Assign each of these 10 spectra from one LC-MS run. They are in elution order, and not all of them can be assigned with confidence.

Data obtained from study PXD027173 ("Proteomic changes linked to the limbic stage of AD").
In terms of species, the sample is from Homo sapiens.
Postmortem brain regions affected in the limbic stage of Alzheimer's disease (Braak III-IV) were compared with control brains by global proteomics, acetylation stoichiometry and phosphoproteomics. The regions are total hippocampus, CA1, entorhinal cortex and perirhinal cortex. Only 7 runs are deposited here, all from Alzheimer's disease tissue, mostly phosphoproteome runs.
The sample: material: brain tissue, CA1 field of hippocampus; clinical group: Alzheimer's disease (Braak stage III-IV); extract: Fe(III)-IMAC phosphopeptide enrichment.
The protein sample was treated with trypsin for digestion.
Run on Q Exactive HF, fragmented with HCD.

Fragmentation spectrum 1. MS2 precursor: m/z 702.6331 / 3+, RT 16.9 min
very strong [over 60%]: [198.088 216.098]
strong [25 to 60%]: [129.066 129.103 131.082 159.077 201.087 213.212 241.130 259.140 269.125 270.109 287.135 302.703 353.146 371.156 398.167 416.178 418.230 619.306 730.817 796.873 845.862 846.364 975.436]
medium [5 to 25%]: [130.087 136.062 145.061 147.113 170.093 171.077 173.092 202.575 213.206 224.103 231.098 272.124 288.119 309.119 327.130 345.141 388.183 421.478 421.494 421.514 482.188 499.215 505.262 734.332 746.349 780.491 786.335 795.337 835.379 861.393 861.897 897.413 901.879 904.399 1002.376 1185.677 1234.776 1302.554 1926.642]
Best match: AGSAETESATKAS[Phospho]TDNSPSSK (secure, 98%)
Elemental formula: C79H133N24O41P; Protein: Neuromodulin (GAP43, P17677); Residues the ladder does not order: A1-G2, S8-A9, T10-A12, P18-S20
Ion assignments:
198.088 b3-H2O
216.098 b3
269.125 b4-H2O
129.066 b2
159.077 internal-SA
129.103 y1-H2O
975.436 y10-H3PO4
418.230 y4
846.364 y16^2 iso1
270.109 internal-SAE-H2O
201.087 internal-AE
416.178 b5
287.135 b4
845.862 y16^2
131.082 internal-SA-CO
730.817 y14^2
259.140 a4
619.306 y6
398.167 b5-H2O
796.873 y16-H3PO4^2
231.098 internal-ET
861.897 y17-H3PO4^2 iso1
1002.376 y9
499.215 b6-H2O
288.119 internal-SAE
505.262 y5
734.332 y7
173.092 internal-AT
835.379 y8
746.349 y15-H3PO4^2
1302.554 y12
388.183 a5
147.113 y1
904.399 y9-H3PO4
795.337 y15^2
130.087 y1-NH3
145.061 internal-GS
861.393 y17-H3PO4^2
272.124 internal-SPS
345.141 internal-GSAE

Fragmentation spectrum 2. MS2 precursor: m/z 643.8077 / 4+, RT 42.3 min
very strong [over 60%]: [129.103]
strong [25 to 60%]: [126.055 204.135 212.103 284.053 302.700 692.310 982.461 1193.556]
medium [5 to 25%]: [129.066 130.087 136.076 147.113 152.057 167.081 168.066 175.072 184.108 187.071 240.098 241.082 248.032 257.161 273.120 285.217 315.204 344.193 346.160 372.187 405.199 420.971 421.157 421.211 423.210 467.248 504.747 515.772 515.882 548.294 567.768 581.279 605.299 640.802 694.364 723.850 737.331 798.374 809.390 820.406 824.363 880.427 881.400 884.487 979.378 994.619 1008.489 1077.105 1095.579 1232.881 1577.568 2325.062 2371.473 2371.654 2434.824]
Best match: REHASIDAQSGAGVPNPSTSAS[Phospho]PKK (favoured, 65%) / REHASIDAQSGAGVPNPSTS[Phospho]ASPKK (outside chance, 15%) / REHASIDAQSGAGVPNPST[Phospho]SASPKK (outside chance, 10%)
Protein: NAD-dependent protein deacetylase sirtuin-2 (SIRT2, Q8IXJ6)
Ion assignments (best match):
129.103 y1-H2O
1193.556 y11
982.461 y9
1095.579 y11-H3PO4
880.427 b8
405.199 b7^2
640.802 b13^2
504.747 b9^2
147.113 y1
884.487 y9-H3PO4
809.390 b7
798.374 y7
694.364 b6
423.210 b3
548.294 y11-H3PO4^2
273.120 internal-QSG
581.279 b5
1008.489 b9
130.087 y1-NH3
567.768 b11-H2O^2

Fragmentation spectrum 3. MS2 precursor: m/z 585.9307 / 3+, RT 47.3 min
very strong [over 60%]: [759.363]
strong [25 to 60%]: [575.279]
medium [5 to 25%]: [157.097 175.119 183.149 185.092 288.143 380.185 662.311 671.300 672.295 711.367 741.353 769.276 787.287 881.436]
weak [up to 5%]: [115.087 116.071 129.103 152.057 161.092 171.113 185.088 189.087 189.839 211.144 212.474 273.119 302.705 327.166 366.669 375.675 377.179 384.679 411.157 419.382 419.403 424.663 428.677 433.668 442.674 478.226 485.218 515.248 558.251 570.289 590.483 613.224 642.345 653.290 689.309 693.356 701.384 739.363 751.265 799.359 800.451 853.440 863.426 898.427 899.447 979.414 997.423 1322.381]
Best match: TSS[Phospho]KESSPIPSPTSDR (favoured, 65%) / TSSKESS[Phospho]PIPSPTSDR (outside chance, 15%) / TSSKES[Phospho]SPIPSPTSDR (outside chance, 5%)
Protein: Spectrin beta chain, non-erythrocytic 1 (SPTBN1, Q01082)
Ion assignments (best match):
759.363 y7
575.279 y5
185.092 internal-SP
157.097 internal-SP-CO
662.311 y6
175.119 y1
380.185 y7^2
183.149 internal-PI-CO
741.353 y7-H2O
769.276 b7-H2O
288.143 y5^2
787.287 b7
273.119 y2-NH3
899.447 b9-H3PO4
997.423 b9
442.674 b8^2
189.087 b2
689.309 b7-H3PO4
478.226 y4
613.224 b5
211.144 internal-PI
161.092 a2
433.668 b8-H2O^2
979.414 b9-H2O
515.248 b5-H3PO4
558.251 y5-NH3
377.179 y3

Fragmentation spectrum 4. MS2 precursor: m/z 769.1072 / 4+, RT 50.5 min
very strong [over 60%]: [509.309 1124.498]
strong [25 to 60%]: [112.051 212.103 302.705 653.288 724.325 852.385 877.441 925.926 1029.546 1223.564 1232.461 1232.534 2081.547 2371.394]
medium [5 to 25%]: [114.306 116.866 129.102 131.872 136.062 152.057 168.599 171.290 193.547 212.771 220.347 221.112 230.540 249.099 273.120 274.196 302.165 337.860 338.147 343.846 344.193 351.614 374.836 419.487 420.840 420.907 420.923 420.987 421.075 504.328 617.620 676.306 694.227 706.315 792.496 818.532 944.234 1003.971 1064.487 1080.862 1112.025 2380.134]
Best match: EHASIDAQSGAGVPNPSTSAS[Phospho]PKKS[Phospho]PPPAK (uncertain, 60%) / EHASIDAQSGAGVPNPSTS[Phospho]ASPKKS[Phospho]PPPAK (outside chance, 10%) / EHASIDAQSGAGVPNPS[Phospho]TSASPKKS[Phospho]PPPAK (outside chance, 10%)
Protein: NAD-dependent protein deacetylase sirtuin-2 (SIRT2, Q8IXJ6)
Ion assignments (best match):
509.309 y5
1124.498 b12
925.926 y17^2
653.288 b6
852.385 b8
724.325 b7
1223.564 b13
1029.546 y9
273.120 internal-QSG
1003.971 y19^2
249.099 b2-H2O
129.102 y1-H2O
706.315 b7-H2O
617.620 y17^3
338.147 b3
676.306 y6

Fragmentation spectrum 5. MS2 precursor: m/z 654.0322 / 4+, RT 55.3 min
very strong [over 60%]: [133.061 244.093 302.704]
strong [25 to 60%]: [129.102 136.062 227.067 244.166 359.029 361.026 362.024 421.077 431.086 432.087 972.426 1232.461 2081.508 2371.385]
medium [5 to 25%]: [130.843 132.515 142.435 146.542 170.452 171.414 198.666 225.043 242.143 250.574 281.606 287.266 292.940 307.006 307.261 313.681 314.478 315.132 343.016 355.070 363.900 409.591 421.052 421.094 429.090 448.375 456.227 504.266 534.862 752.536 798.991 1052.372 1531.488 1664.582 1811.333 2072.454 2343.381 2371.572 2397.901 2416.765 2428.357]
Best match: DQALKDDDAETGLT[Phospho]DGEEKEEPK (outside chance, 35%) / DQALKDDDAET[Phospho]GLTDGEEKEEPK (outside chance, 25%)
Ion assignments (best match):
244.093 b2
244.166 y2
129.102 y1-H2O
227.067 b2-NH3
972.426 b9
315.132 b3

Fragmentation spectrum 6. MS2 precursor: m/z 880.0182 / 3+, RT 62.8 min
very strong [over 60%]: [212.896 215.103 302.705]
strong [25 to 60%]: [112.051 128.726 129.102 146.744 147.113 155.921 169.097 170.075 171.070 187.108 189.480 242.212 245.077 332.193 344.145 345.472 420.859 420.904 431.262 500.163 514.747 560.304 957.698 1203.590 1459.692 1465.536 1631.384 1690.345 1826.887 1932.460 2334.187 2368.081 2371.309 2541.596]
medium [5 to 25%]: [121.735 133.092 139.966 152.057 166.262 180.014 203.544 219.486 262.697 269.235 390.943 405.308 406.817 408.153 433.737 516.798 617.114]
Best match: VDEDS[Phospho]AEDTQS[Phospho]NDGKEVVEVGQK (uncertain, 45%) / VDEDSAEDT[Phospho]QS[Phospho]NDGKEVVEVGQK (outside chance, 25%) / VDEDS[Phospho]AEDT[Phospho]QSNDGKEVVEVGQK (outside chance, 15%)
Protein: STE20-like serine/threonine-protein kinase (SLK, Q9H2G2)
Ion assignments (best match):
215.103 b2
147.113 y1
187.108 a2
344.145 b3
332.193 y3
560.304 y5
129.102 y1-H2O
431.262 y4

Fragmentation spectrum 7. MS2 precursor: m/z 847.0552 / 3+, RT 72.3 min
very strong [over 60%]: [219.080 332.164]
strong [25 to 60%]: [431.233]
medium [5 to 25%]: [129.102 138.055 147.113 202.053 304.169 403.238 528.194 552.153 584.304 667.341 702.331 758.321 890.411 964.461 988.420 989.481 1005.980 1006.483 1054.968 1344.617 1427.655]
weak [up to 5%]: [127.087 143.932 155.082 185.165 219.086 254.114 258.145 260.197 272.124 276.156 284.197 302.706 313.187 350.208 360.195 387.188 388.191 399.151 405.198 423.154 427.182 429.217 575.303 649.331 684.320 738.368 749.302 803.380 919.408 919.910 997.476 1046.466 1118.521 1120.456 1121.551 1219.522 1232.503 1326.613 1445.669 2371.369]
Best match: AM[Oxidation]IVPSSPS[Phospho]KTPEEVSTPAEEEK (uncertain, 45%) / AM[Oxidation]IVPSS[Phospho]PSKTPEEVSTPAEEEK (outside chance, 25%) / AM[Oxidation]IVPSSPSKT[Phospho]PEEVSTPAEEEK (outside chance, 20%) / AM[Oxidation]IVPS[Phospho]SPSKTPEEVSTPAEEEK (outside chance, 5%)
Protein: Ankyrin-2 (ANK2, Q01484)
Ion assignments (best match):
332.164 b3
219.080 b2
431.233 b4
403.238 a4
1054.968 y19^2
702.331 y6
1344.617 y12
890.411 y8
1006.483 y19-H3PO4^2 iso1
1005.980 y19-H3PO4^2
304.169 a3
989.481 y9
1427.655 y13-H2O
147.113 y1
129.102 y1-H2O
803.380 y7
405.198 y3
155.082 b2-CH4SO
1118.521 y10
360.195 internal-M[Oxidation]IV
684.320 y6-H2O
276.156 y2
258.145 y2-H2O
387.188 y3-H2O
427.182 internal-PAEE
1326.613 y12-H2O
254.114 internal-PSS-H2O
272.124 internal-PSS
1445.669 y13

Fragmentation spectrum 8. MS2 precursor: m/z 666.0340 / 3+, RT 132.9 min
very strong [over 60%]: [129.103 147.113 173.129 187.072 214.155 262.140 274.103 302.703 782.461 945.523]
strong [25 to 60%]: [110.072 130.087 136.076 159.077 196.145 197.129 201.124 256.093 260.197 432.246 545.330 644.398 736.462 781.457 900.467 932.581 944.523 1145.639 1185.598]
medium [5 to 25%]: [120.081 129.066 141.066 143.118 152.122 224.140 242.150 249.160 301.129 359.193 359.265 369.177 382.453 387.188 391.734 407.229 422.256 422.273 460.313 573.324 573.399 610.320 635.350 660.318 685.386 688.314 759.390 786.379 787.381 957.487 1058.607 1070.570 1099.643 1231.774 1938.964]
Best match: QILS[Phospho]ADLRSPVYLTVLK (favoured, 65%) / QILSADLRS[Phospho]PVYLTVLK (outside chance, 30%)
Protein: Puromycin-sensitive aminopeptidase (NPEPPS, P55786)
Ion assignments (best match):
147.113 y1
214.155 a2
129.103 y1-H2O
130.087 y1-NH3
136.076 Y immonium
932.581 y8
736.462 y6
260.197 y2
242.150 b2
224.140 b2-H2O
359.265 y3
610.320 b6-H3PO4
573.399 y5
460.313 y4

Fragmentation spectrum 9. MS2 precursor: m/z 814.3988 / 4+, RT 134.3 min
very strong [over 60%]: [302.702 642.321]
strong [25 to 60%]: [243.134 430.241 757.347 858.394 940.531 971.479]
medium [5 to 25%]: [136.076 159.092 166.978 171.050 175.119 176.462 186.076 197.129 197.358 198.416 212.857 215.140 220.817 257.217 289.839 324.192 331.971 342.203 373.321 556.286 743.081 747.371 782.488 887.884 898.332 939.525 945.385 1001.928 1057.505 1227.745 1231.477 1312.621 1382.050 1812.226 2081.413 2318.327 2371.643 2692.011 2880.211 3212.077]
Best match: NRPTSISWDGLDS[Phospho]GKLYTLVLTDPDAPSR (outside chance, 35%) / NRPTSISWDGLDSGKLYT[Phospho]LVLTDPDAPSR (outside chance, 30%) / NRPTSISWDGLDSGKLY[Phospho]TLVLTDPDAPSR (outside chance, 20%)
Protein: Phosphatidylethanolamine-binding protein 1 (PEBP1, P30086)
Ion assignments (best match):
642.321 y6
858.394 y8
430.241 y4
757.347 y7
971.479 y9
136.076 Y immonium
175.119 y1
1057.505 b9
556.286 b5
159.092 W immonium

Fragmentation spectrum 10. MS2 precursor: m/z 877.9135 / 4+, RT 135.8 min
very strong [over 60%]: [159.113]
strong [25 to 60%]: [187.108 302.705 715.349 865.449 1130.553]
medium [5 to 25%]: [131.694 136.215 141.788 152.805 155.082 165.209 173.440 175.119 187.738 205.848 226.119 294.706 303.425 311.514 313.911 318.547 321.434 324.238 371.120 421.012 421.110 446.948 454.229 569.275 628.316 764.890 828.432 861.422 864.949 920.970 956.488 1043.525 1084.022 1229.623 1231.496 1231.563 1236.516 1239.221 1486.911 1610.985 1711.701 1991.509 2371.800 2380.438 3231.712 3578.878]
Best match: SVPGALDKDS[Phospho]LEETEESIDALVSSQLSTNTHR (uncertain, 55%) / SVPGALDKDSLEET[Phospho]EESIDALVSSQLSTNTHR (outside chance, 30%)
Protein: Synaptotagmin-like protein 5 (SYTL5, Q8TDW5)
Ion assignments (best match):
159.113 a2
1130.553 y10
187.108 b2
715.349 y6
865.449 b9-H2O
1229.623 y11
828.432 y7
226.119 internal-PGA
628.316 y5
1043.525 y9
864.949 y16^2
764.890 y14^2
155.082 internal-PG
454.229 internal-PGALD
956.488 y8
175.119 y1